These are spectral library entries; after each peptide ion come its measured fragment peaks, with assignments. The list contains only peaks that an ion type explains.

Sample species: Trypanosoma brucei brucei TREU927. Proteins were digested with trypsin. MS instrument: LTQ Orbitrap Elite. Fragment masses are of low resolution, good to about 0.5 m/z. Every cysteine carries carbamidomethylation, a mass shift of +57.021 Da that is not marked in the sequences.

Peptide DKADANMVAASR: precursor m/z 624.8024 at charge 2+
226.1 315 b2-H2O
244.2 293 b2
262.2 75 y2
297.2 152 b3-H2O
315.1 204 b3
333.1 121 y3
404.2 467 y4
405.2 68 y4 M+1
412.2 55 b4-H2O
430.2 158 b4
483.3 80 b5-H2O
501.3 179 b5
503.3 369 y5
504.3 72 y5 M+1
567.5 999 y11++
598.4 59 b6-NH3
615.7 808 prec-H2O++
634.3 257 y6
635.4 62 y6 M+1
729.3 55 b7-NH3
748.3 400 y7
749.4 149 y7 M+1
819.4 458 y8
820.5 117 y8 M+1
828.5 68 b8-NH3
845.5 141 b8
846.5 52 b8 M+1
934.5 612 y9
935.5 326 y9 M+1
1005.5 917 y10
1006.5 350 y10 M+1
Match probability: 99%

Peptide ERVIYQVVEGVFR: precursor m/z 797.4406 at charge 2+
478.4 161 y4
607.4 98 y5
706.5 95 y6
733.2 999 y12++
788.4 699 prec-H2O++
870.7 85 b7-H2O
888.6 84 b7
933.7 81 y8
987.6 82 b8
1096.7 90 y9
1116.7 143 b9
1117.7 82 b9 M+1
1209.9 119 y10
1308.9 123 y11
1309.8 84 y11 M+1
Match probability: 99%

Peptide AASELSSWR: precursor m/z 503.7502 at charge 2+
175.2 21 y1
230.1 23 b3
341.1 69 b4-H2O
359.1 45 b4
361.2 37 y2
423.9 226 y7-H2O++
432.7 190 y7++
448.2 114 y3
449.2 14 y3 M+1
454.2 75 b5-H2O
472.3 135 b5
473.3 33 b5 M+1
494.9 999 prec-H2O++
535.3 316 y4
536.3 74 y4 M+1
541.4 30 b6-H2O
559.3 41 b6
648.3 175 y5
649.4 33 y5 M+1
777.5 36 y6
778.4 19 y6 M+1
832.4 11 b8
864.5 145 y7
865.5 50 y7 M+1
Match probability: 99%

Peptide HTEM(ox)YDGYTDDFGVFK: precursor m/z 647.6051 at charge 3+
294.3 71 y2
464.8 85 y8++
507.2 50 b8++
515.3 63 b4
557.9 219 b9++
566.1 126 y10-H2O++
632.6 999 y11++
712.5 59 y6
793.4 98 b6
815.4 119 b14-H2O++
827.5 149 y7
828.6 37 y7 M+1
850.4 123 b7
898.1 59 b15++
928.6 133 y8
929.5 70 y8 M+1
1013.5 43 b8
Match probability: 99%

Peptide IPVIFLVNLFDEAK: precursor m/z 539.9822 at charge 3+
218.2 41 y2
305.3 105 y5++
330.3 99 y3-NH3
361.9 63 y6++
392.0 129 b7++
419.0 209 y7++
449.0 110 b8++
462.3 395 y4
463.2 67 y4 M+1
468.5 161 y8++
505.5 520 b9++
570.5 253 b5
571.3 82 b5 M+1
591.3 41 y5-H2O
609.4 999 y5
610.4 219 y5 M+1
683.5 513 b6
684.6 167 b6 M+1
722.6 193 y6
782.6 345 b7
783.7 151 b7 M+1
819.5 108 y7-NH3
836.6 254 y7
837.6 32 y7 M+1
896.6 516 b8
897.7 110 b8 M+1
918.6 37 y8-NH3
1009.8 35 b9
Match probability: 99%

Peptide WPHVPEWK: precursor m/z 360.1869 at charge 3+
129.2 22 y1-H2O
260.9 60 b4++
280.3 666 y4++
329.9 147 y5++
333.2 218 y2
354.4 323 prec-H2O+++
374.0 81 b6++
421.3 152 b3
422.3 18 b3 M+1
446.9 999 y7++
462.2 57 y3
520.5 41 b4
559.4 390 y4
560.4 80 y4 M+1
658.4 17 y5
Match probability: 99%